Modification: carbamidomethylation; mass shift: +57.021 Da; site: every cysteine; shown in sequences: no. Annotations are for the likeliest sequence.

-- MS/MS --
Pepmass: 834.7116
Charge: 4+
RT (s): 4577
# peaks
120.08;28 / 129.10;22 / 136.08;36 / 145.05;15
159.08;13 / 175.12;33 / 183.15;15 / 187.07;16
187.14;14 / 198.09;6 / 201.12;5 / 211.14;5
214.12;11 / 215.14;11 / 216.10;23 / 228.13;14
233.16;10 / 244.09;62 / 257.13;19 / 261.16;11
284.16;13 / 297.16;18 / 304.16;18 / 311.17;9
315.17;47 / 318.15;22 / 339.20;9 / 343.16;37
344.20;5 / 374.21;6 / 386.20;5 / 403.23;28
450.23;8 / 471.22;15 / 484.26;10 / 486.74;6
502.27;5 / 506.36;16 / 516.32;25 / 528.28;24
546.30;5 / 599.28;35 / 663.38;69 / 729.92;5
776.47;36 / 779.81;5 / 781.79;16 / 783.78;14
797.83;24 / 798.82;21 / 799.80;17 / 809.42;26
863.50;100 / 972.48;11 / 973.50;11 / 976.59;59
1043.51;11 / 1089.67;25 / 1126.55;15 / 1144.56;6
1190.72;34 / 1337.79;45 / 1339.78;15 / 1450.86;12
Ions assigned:
175.12: y1
304.16: y2
403.23: y3
516.32: y4
663.38: y5
776.47: y6
863.50: y7
976.59: y8
1089.67: y9
1190.72: y10
1337.79: y11
1450.86: y12
187.07: b2
244.09: b3
343.16: b4
471.22: b5
599.28: b6
809.42: b8
972.48: b9
1043.51: b10
1144.56: b11
386.20: y3-NH3
1126.55: b11-H2O
159.08: a2
216.10: a3
315.17: a4
183.15: int(PI-CO)
187.14: int(TI-CO)
201.12: int(IS)
211.14: int(PI)
214.12: int(VN)
215.14: int(TI)
228.13: int(VQ)
233.16: int(IF-CO)
257.13: int(QQ)
261.16: int(IF)
339.20: int(QPI)
374.21: int(PIY)
502.27: int(QPIY)
546.30: int(PIYAT)
120.08: immonium F
136.08: immonium Y
What it could be:
1. DAGVQQPIYATISAGVVNTIFTLLSLFLVER 0.99
PTMs: none; Theoretical neutral mass: 3334.8177 Da; Protein's organism: Homo sapiens; Precursor neutral mass: 3334.817 Da; Residues whose order the peaks leave open: D1-A2, P7-I8, I12-T19

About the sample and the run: The specimen is from Homo sapiens. Recorded for this sample: material: ejaculated spermatozoa. Enzyme used for proteolysis: trypsin. The data were collected using HCD fragmentation.